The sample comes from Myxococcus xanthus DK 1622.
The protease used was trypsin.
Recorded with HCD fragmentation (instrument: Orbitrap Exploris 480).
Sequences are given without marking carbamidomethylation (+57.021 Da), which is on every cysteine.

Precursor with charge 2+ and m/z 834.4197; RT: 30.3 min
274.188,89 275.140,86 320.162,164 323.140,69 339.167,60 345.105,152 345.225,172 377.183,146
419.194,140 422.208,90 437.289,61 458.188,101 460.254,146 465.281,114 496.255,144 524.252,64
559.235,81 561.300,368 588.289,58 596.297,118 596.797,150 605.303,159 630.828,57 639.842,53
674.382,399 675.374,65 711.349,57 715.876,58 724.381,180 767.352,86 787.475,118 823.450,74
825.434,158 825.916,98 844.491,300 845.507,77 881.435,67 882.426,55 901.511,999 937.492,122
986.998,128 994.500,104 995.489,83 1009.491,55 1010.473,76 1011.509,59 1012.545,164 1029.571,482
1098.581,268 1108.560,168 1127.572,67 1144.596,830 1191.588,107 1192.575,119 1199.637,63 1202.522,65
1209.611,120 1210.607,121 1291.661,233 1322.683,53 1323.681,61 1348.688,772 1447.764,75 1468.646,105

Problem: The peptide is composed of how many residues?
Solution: 16 residues in total.

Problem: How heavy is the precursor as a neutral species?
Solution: 1666.825 Da, obtained as 2 × (m/z − 1.00728).

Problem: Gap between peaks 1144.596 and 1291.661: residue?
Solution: The gap amounts to 147.065; the matching residue is phenylalanine (F) at residue mass 147.068.

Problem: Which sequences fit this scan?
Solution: GYVGFDQGGLLTDAVR
P(correct): 99%
Alternatives: none

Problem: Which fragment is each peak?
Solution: 274.188 [y2]; 345.225 [y3]; 460.254 [y4]; 561.300 [y5]; 674.382 [y6]; 787.475 [y7]; 844.491 [y8]; 901.511 [y9]; 1029.571 [y10]; 1144.596 [y11]; 1291.661 [y12]; 1348.688 [y13]; 1447.764 [y14]; 724.381 [y14 2+]; 320.162 [b3]; 377.183 [b4]; 524.252 [b5]; 1012.545 [y10-NH3]; 1127.572 [y11-NH3]; 496.255 [a5]; 825.916 [p-NH3 2+]; 419.194 [int VGFD]

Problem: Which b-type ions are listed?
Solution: b3, b4 and b5.

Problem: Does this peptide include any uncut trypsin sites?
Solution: None.

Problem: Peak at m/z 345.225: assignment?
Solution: m/z 345.225 corresponds to y3, i.e. the last 3 residues (AVR), charge 1+.